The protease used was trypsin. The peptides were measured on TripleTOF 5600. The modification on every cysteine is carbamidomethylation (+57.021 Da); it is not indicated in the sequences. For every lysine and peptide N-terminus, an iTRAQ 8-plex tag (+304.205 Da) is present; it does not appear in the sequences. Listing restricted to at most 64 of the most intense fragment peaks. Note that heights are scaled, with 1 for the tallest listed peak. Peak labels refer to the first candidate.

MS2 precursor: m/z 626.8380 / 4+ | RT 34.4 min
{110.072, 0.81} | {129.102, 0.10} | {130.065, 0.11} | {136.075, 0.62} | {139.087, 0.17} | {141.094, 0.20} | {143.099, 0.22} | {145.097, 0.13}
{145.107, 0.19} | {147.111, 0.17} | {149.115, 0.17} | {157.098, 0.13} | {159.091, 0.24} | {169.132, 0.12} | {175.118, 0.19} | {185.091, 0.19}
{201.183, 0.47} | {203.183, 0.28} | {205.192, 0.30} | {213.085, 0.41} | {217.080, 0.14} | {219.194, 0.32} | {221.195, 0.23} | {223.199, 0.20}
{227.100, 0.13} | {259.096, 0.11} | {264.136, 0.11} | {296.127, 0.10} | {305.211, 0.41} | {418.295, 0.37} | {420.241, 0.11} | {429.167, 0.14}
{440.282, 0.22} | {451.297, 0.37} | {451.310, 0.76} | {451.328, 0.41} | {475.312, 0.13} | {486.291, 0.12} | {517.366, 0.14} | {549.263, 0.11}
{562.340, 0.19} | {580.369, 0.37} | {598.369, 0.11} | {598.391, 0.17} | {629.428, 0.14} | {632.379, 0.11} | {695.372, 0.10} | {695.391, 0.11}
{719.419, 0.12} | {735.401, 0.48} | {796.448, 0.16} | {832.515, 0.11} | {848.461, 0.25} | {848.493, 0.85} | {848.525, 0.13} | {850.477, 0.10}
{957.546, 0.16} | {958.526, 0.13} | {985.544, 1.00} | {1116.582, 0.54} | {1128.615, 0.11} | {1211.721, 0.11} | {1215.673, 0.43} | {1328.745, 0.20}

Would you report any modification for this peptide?
None to report.

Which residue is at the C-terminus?
Residue: lysine (K).

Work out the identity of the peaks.
mz,ion
451.31,y1 +K
580.37,y2 +E
695.39,y3 +D
796.45,y4 +T
475.31,b2 +GL
735.40,b4 +ME
848.49,b5 +L
985.54,b6 +H
1116.58,b7 +M
1215.67,b8 +V
1328.75,b9 +L
562.34,y2-H2O
429.17,int. PDTD
110.07,imm. H

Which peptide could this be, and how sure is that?
GLMELHMVLPAPDTDEK (prob. 0.99)

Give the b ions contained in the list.
b2, b4, b5, b6, b7, b8 and b9.